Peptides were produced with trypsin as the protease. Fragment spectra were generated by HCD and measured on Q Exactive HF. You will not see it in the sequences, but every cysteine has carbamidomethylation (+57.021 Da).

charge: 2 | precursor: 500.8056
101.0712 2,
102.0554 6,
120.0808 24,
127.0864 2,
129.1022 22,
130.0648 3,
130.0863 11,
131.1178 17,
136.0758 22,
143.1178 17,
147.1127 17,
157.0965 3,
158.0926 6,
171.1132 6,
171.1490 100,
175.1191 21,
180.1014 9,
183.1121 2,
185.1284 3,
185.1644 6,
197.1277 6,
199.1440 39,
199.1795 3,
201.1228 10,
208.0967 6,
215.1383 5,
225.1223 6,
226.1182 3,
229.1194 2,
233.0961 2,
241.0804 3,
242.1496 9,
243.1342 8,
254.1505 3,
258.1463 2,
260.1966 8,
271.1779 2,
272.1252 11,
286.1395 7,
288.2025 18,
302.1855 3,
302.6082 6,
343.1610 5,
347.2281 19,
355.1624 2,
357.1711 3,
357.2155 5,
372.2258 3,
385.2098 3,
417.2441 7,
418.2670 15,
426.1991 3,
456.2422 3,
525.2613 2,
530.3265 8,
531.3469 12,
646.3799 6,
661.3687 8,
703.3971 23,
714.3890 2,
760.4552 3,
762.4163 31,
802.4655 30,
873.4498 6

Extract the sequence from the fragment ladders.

With m/z 500.8056 and charge 2+, the precursor has a neutral mass of 999.597 Da.

Here is the y series, read from the C-terminus and starting from water plus a proton (19.018):
y1 147.1127: +128.0949 = K
y2 260.1966: +113.0839 = L/I
y3 347.2281: +87.0315 = S
y4 418.2670: +71.0389 = A
y5 531.3469: +113.0799 = L/I
y6 646.3799: +115.0330 = D
y7 703.3971: +57.0172 = G
y8 802.4655: +99.0684 = V
The gap from the last y ion to the whole peptide (MH+) is 198.14, which corresponds to a gap consistent with V + V

From these steps alone: {198.14}VGDLASLK. Read L as L or I.

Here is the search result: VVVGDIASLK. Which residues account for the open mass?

198.14 Da is VV, whose residues add up to 198.137.
Total: 999.596 Da calculated, 999.597 Da from the precursor.

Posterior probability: 0.99
Peak annotations:
147.1127  y1
260.1966  y2
347.2281  y3
418.2670  y4
531.3469  y5
646.3799  y6
703.3971  y7
802.4655  y8
199.1440  b2
129.1022  y1-H2O
130.0863  y1-NH3
171.1490  a2
157.0965  internal-VG
183.1121  internal-SL-H2O
185.1284  internal-IA
201.1228  internal-SL
229.1194  internal-DI
272.1252  internal-VGD
286.1395  internal-GDI
385.2098  internal-VGDI